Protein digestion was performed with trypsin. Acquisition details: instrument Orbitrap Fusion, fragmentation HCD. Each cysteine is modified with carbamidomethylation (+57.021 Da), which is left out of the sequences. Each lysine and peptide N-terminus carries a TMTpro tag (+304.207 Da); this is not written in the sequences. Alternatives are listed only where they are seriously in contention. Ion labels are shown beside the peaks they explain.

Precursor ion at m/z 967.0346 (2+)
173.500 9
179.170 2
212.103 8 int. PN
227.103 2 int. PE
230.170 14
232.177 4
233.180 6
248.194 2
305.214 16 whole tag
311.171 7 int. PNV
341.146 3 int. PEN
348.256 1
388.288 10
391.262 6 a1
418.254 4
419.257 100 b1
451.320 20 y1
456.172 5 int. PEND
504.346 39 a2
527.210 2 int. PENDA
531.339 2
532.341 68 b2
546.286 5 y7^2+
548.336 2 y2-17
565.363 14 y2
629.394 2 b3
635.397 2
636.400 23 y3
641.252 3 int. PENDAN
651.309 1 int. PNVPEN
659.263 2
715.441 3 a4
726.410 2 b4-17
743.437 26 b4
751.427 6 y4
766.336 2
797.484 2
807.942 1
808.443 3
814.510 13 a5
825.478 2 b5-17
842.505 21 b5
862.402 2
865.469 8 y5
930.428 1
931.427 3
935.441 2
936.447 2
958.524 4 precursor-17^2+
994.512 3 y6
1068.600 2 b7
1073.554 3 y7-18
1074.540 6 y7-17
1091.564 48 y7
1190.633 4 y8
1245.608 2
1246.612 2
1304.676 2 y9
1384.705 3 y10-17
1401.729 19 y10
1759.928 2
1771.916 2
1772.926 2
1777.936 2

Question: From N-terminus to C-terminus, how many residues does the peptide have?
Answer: 12 residues long.

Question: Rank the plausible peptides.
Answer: NIPNVPENDANK
Conf.: 99%

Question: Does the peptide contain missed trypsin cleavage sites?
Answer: None.